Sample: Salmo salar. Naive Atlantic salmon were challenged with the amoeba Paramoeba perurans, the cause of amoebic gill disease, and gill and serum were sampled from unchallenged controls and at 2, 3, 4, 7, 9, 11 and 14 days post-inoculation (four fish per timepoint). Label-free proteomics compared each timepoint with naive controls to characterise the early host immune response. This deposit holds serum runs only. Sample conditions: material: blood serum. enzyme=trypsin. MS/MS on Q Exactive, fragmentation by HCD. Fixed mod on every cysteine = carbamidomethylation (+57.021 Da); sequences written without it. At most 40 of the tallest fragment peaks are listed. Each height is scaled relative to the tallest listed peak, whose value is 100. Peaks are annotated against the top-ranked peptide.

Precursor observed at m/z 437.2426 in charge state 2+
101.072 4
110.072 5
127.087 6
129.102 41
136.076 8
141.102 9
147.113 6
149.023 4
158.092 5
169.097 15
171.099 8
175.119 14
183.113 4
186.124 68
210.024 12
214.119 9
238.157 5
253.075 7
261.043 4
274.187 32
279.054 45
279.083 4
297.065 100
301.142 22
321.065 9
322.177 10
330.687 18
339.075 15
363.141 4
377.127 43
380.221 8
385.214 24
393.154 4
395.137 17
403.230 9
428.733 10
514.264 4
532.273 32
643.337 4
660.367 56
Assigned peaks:
175.12,y1
274.19,y2
403.23,y3
532.27,y4
660.37,y5
330.69,y5++
380.22,y6++
214.12,b2
158.09,y1-NH3
514.26,y4-H2O
643.34,y5-NH3
322.18,y5-NH3++
186.12,a2
428.73,precursor-NH3++
Likeliest peptide: NVKEEVR, 99%
PTMs: none; Source protein: Fibrinogen beta chain (LOC106590856, A0A1S3QC25); Location: 118-124; Order taken from the database: none